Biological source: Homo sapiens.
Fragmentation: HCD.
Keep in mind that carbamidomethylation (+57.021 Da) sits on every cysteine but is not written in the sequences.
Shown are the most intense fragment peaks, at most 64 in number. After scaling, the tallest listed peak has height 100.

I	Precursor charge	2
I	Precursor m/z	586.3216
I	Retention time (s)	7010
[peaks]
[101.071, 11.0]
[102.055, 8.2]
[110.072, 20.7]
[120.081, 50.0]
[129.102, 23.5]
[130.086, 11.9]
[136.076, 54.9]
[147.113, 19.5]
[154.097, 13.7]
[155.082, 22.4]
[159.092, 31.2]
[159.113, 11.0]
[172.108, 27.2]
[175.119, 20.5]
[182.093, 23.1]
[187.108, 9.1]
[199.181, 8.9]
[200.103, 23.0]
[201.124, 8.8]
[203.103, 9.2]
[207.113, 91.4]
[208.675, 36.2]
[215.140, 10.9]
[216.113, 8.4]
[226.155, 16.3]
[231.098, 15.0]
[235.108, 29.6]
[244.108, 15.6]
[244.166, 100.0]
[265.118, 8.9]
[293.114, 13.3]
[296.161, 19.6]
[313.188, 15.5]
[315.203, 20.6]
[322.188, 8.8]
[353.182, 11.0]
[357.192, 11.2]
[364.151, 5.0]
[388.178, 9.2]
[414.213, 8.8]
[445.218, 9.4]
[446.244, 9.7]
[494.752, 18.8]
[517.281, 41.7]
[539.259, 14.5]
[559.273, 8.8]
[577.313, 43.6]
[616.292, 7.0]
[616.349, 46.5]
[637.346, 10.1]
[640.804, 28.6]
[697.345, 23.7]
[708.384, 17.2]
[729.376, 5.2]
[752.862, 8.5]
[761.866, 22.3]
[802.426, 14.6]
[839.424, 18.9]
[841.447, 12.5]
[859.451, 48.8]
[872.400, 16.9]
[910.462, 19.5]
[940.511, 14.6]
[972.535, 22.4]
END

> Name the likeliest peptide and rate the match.
QALGWVAMAPK
P(correct): 99%

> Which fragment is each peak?
101.071 = a1, 129.102 = y1-H2O, 130.086 = y1-NH3, 147.113 = y1, 159.092 = immonium W, 172.108 = a2, 182.093 = b2-H2O, 200.103 = b2, 216.113 = int. GW-CO, 226.155 = y2-H2O, 244.108 = int. GW, 244.166 = y2, 296.161 = b3-NH3, 313.188 = b3, 315.203 = y3, 353.182 = b4-NH3, 357.192 = int. LGW, 414.213 = int. GWVA, 446.244 = y4, 517.281 = y5, 539.259 = b5-NH3, 577.313 = p-H2O^2, 616.349 = y6, 637.346 = b6-H2O, 708.384 = b7-H2O, 802.426 = y7, 839.424 = b8-H2O, 859.451 = y8, 910.462 = b9-H2O, 972.535 = y9

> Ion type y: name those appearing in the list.
y1, y2, y3, y4, y5, y6, y7, y8 and y9.

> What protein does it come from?
Adenylyl cyclase-associated protein 1 (CAP1, Q01518), residues 139 to 149.

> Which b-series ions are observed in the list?
b2 and b3.